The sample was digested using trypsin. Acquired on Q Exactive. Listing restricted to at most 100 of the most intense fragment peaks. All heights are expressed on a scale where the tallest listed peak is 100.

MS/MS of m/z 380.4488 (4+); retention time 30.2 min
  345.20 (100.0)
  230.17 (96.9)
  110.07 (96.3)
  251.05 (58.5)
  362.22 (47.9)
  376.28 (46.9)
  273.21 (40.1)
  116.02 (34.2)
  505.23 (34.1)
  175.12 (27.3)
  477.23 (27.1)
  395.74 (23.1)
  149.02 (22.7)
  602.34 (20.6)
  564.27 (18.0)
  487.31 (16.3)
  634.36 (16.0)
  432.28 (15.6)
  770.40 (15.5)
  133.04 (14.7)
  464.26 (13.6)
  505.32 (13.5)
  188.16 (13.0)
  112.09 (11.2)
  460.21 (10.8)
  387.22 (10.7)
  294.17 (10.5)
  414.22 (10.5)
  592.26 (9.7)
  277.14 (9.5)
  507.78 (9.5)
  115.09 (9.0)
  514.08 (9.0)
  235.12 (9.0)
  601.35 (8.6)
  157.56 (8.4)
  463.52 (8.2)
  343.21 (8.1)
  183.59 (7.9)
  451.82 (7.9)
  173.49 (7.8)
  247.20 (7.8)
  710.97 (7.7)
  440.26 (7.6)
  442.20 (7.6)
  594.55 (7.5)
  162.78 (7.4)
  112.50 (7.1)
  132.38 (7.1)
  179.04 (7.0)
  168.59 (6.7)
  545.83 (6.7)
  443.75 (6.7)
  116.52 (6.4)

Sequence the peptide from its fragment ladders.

Neutral precursor mass: 1517.766 Da, from m/z 380.4488 at charge 4+.

In the y series, reading runs from the C-terminus and begins at water plus a proton (19.018):
y1 376.28: +357.26 = K(+229.16)
y2 505.32: +129.04 = E
y3 634.36: +129.04 = E
From the end of the y ladder to the whole peptide (MH+): 884.41 = an unassigned stretch

From a start of one proton (1.007), the b ions read from the N-terminal end:
b1 345.20: +344.19 = D with the terminal +229.16
b2 505.23: +160.03 = C(+57.02)
b3 592.26: +87.03 = S

From b 592.26, y 634.36 and the neutral mass: 293.16 = a gap that may be H + R (this step gives no order)

The steps fix (+229.16)-DC(+57.02)S[gap 293.16]EEK(+229.16), where a mass stands for residues that they leave open.

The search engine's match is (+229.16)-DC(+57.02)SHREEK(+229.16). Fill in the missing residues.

293.16 Da is HR, whose residues add up to 293.160.
Whole peptide: calculated 1517.766 Da, measured 1517.766.

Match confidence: 99%
Labelled peaks: y1 = 376.28; y2 = 505.32; y3 = 634.36; y4 2+ = 395.74; y5 2+ = 464.26; y6 2+ = 507.78; b1 = 345.20; b2 = 505.23; b3 = 592.26; y2-H2O = 487.31; y4-NH3 2+ = 387.22; a2 = 477.23; a3 = 564.27; internal HR = 294.17; imm. H = 110.07; imm. R-NH3 = 112.09; imm. C(cam) = 133.04; whole tag = 230.17